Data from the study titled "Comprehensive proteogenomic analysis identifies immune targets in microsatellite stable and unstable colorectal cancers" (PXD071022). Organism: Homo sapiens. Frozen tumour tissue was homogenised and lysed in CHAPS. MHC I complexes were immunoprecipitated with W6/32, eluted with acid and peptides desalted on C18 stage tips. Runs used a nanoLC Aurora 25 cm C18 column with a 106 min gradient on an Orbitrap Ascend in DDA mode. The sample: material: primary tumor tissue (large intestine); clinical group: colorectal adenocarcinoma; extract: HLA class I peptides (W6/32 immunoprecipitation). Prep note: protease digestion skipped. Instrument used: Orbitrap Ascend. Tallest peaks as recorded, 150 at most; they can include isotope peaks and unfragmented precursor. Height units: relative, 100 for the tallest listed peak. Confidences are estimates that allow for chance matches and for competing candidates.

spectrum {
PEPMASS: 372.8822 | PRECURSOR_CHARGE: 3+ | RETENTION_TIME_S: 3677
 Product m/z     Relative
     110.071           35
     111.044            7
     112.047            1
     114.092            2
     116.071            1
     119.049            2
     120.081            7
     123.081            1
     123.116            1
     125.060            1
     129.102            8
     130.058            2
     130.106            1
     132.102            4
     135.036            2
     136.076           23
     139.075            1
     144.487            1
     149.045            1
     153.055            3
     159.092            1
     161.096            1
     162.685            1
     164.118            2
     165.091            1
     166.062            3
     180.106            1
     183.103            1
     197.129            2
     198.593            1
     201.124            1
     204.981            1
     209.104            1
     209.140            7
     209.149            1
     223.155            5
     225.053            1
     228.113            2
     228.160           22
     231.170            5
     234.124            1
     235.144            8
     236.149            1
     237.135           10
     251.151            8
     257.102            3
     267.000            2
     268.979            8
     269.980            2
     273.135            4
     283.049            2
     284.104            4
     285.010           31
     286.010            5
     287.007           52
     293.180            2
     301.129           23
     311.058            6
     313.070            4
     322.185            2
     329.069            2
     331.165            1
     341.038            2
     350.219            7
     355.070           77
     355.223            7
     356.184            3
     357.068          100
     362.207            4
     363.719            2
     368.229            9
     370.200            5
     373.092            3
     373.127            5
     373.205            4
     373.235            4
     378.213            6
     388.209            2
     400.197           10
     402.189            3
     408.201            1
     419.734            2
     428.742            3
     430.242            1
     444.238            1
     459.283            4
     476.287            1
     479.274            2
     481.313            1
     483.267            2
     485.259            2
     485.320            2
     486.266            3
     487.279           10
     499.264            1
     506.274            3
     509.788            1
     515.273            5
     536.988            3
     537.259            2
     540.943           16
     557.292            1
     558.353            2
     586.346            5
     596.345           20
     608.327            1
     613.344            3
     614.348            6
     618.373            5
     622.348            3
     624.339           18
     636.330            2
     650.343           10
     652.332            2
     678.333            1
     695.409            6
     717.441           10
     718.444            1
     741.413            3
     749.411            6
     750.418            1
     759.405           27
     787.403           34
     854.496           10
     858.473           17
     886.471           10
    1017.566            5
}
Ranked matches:
  VYHVHLHVL (0.99)
PTMs: none
Chemical formula: C54H81N15O11
Calculated mass: 1115.6240 Da
Error: +0.7 ppm
Matched intensity: 20%
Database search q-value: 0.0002
From protein: Adenosine 5'-monophosphoramidase HINT1 (HINT1, P49773)
Protein positions: 108-116
Species: Homo sapiens
Stretches of unproven order: none
Explained peaks: imm(H) 110.071; imm(Y) 136.076; a7 858.473; b3 400.197; b7 886.471; y7 854.496; y6 717.441; y3 368.229; a2 235.144; y3-18 350.219; b6 749.411; y2 231.170; y8 1017.566; y5 618.373; y1 132.102; y1-18 114.092; b5 636.330; y4 481.313; b4 499.264; a5 608.327; a2 isotope 236.149; b6 isotope 750.418; y6 isotope 718.444